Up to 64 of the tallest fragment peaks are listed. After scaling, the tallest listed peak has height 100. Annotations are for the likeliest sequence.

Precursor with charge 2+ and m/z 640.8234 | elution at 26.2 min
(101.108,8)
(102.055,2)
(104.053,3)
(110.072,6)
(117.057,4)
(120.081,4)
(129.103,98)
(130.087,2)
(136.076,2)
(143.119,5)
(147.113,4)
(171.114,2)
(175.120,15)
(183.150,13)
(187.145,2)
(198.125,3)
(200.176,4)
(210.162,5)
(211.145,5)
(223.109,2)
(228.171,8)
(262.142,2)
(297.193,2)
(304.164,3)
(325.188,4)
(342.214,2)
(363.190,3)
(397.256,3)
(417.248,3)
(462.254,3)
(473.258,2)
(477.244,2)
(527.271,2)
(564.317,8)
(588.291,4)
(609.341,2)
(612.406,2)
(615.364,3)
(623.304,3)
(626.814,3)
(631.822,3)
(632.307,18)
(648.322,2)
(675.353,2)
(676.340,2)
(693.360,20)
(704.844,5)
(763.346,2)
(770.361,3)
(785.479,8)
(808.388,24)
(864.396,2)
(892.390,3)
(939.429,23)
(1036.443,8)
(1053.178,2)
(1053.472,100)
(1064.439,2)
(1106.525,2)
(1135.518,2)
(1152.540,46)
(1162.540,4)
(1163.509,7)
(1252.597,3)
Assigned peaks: y1 175.120 | y2 304.164 | y3 417.248 | y4 564.317 | y5 693.360 | y6 808.388 | y7 939.429 | y8 1053.472 | y9 1152.540 | b2 228.171 | b3 342.214 | b4 473.258 | b7 864.396 | b9 1106.525 | y5-H2O 675.353 | y5-NH3 676.340 | y8-NH3 1036.443 | y9-NH3 1135.518 | b2-H2O 210.162 | b2-NH3 211.145 | b3-NH3 325.188 | a1 101.108 | a2 200.176 | p-H2O 2+ 631.822 | p-NH3 2+ 632.307 | Imm-E 102.055 | Imm-M 104.053 | Imm-F 120.081
Top hit: KVNMDEFLER
Assignment confidence: 0.99
Molecular formula: C55H89N15O18S; Calculated mass: 1279.6231 Da; Error: +7.2 ppm; Intensity explained: 60%; Source protein: ABC transporter ATP-binding protein (C3Y92_11285, A0A4P6HKW6); Location: 116-125

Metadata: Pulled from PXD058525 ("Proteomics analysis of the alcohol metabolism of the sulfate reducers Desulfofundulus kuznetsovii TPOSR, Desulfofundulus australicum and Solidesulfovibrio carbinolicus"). Experimental condition: material: cells; genotype: wild type; treatment: electron donor: methanol; dose: 20 mM; medium: sulfate basal medium with cobalt and vitamin B12; time: mid-exponential phase. Peptides were produced with trypsin as the protease. Mass spectrometer: Orbitrap Exploris 480. Fragmentation method: HCD.